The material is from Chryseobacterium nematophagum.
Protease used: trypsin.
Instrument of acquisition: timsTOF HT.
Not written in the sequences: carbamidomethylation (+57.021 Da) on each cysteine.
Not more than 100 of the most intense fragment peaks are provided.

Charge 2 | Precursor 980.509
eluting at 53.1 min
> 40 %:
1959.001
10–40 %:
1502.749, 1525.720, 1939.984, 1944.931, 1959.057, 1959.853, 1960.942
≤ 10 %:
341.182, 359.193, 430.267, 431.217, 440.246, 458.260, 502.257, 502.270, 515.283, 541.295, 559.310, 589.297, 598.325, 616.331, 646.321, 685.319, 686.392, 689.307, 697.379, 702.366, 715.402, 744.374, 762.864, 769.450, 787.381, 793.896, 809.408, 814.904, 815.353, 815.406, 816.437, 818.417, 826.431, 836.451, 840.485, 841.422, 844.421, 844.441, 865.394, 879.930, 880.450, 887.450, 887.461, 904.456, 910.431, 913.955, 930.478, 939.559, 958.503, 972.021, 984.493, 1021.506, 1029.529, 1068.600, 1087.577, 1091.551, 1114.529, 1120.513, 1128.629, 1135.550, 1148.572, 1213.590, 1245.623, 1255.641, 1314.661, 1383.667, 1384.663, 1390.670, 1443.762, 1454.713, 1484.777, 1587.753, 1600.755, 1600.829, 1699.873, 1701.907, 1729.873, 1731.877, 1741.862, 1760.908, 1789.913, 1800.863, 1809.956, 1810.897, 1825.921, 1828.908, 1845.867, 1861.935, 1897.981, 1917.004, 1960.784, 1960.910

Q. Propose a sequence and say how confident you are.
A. {"TVTGVTGVESAAAAHSFLEL": "99%"}

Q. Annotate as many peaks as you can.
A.
b(4)-H2O	341.182
b(4)	359.193
a(5)	430.267
b(5)-H2O	440.246
b(5)	458.260
b(6)-H2O	541.295
b(6)	559.310
b(7)-H2O	598.325
b(7)	616.331
b(8)-H2O	697.379
b(8)	715.402
b(17)^2+	793.896
y(7)	816.437
b(9)-H2O	826.431
b(18)-H2O^2+	841.422
b(9)	844.441
y(18)^2+	880.450
y(8)	887.461
y(9)	958.503
b(11)-H2O	984.493
y(10)	1029.529
y(12)	1245.623
y(15)	1502.749
b(18)	1699.873
y(18)-H2O	1741.862
b(19)-H2O	1810.897
b(19)	1828.908